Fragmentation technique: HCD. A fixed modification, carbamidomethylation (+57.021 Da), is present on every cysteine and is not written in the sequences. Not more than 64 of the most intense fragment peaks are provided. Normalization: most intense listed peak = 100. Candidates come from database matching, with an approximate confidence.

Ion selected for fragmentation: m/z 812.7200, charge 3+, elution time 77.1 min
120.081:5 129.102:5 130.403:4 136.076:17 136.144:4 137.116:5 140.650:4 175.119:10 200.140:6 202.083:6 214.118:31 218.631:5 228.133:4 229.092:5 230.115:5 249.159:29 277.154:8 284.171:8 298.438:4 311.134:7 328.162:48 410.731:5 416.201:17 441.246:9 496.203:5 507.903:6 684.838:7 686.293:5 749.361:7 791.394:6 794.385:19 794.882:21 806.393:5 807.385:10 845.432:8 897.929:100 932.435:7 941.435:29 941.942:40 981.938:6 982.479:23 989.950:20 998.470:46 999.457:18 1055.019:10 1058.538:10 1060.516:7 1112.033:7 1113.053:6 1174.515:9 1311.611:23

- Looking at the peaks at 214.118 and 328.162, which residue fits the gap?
  The observed gap, 114.044, agrees with the residue mass of asparagine (N), 114.043.

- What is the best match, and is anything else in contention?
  {"VNNLNSPAEETGEVHEEELVAR": 0.90}

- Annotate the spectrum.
  y_1+ 175.119, int. NL-CO 200.140, int. NS 202.083, b_2+ 214.118, int. NL 228.133, int. NN 229.092, b_3-NH3+ 311.134, b_3+ 328.162, b_4+ 441.246, y_12++ 684.838, y_13++ 749.361, y_7+ 845.432, y_16++ 897.929, y_17-H2O++ 932.435, y_17++ 941.435, y_17++ iso1 941.942, y_8+ 982.479, b_18++ 989.950, y_18++ 998.470, y_19++ 1055.019, y_20++ 1112.033

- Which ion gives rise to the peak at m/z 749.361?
  The identity of the m/z 749.361 peak is y_13++: the last 13 residues (ETGEVHEEELVAR), charge 2+.

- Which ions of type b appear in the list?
  b2, b3, b4 and b18.